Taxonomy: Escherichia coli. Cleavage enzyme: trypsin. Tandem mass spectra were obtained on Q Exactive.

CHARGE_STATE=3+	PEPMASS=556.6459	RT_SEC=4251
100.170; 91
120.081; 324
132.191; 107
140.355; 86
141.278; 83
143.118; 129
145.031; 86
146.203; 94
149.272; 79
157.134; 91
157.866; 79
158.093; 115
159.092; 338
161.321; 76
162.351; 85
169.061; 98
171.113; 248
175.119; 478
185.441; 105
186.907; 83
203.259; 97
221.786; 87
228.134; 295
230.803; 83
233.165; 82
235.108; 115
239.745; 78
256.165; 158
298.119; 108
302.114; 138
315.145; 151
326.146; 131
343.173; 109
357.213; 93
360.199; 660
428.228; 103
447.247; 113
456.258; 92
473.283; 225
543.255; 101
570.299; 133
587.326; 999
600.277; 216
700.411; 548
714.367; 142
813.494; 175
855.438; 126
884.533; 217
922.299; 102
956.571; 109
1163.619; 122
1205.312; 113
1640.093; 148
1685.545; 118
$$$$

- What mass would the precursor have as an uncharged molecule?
  Multiplying (m/z − 1.00728) by 3 gives a neutral mass of 1666.916 Da.

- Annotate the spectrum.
  175.119 is y1+ +R | 360.199 is y3+ +GQ | 473.283 is y4+ +I | 587.326 is y5+ +N | 700.411 is y6+ +L | 813.494 is y7+ +I | 884.533 is y8+ +A | 171.113 is b2+ +VA | 600.277 is b5+ +DWQ | 855.438 is b8+ +IAA | 158.093 is y1-NH3+ | 343.173 is y3-NH3+ | 456.258 is y4-NH3+ | 570.299 is y5-NH3+ | 143.118 is a2+ | 228.134 is LN internal | 256.165 is IAA internal | 302.114 is DW internal | 315.145 is WQ internal | 428.228 is WQI internal | 543.255 is DWQI internal | 159.092 is W immonium

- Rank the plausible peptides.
  VADWQIAAILNIGQR (99%)

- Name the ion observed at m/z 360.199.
  m/z 360.199 corresponds to y3+, i.e. the last 3 residues (GQR), charge 1+.